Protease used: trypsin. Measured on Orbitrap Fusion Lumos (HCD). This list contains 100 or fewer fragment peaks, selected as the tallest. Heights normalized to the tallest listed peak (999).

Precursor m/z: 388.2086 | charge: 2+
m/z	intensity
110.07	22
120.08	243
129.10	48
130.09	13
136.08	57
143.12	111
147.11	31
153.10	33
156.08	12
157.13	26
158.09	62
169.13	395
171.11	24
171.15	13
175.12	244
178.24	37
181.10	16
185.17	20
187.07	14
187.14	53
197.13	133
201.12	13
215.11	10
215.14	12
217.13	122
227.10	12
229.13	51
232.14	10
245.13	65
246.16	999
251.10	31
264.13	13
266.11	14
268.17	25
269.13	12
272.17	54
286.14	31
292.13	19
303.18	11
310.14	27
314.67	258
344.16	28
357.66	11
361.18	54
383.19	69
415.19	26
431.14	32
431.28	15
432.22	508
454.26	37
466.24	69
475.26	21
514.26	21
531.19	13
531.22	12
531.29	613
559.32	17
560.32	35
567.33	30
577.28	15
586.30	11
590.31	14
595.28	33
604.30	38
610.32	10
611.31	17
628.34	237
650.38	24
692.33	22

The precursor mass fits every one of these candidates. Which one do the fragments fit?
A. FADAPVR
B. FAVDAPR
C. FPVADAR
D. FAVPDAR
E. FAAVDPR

It is C, FPVADAR. Per candidate, the matched b and y ions number 3 for A, 4 for B, 8 for C, 5 for D and 4 for E.

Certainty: 99%
Peak identities: 175.12 (y1), 246.16 (y2), 361.18 (y3), 432.22 (y4), 531.29 (y5), 628.34 (y6), 314.67 (y6++), 245.13 (b2), 158.09 (y1-NH3), 229.13 (y2-NH3), 344.16 (y3-NH3), 415.19 (y4-NH3), 514.26 (y5-NH3), 611.31 (y6-NH3), 217.13 (a2), 143.12 (internal-VA-CO), 169.13 (internal-PV-CO), 171.11 (internal-VA), 187.07 (internal-AD), 197.13 (internal-PV), 268.17 (internal-PVA), 383.19 (internal-PVAD), 120.08 (immonium F)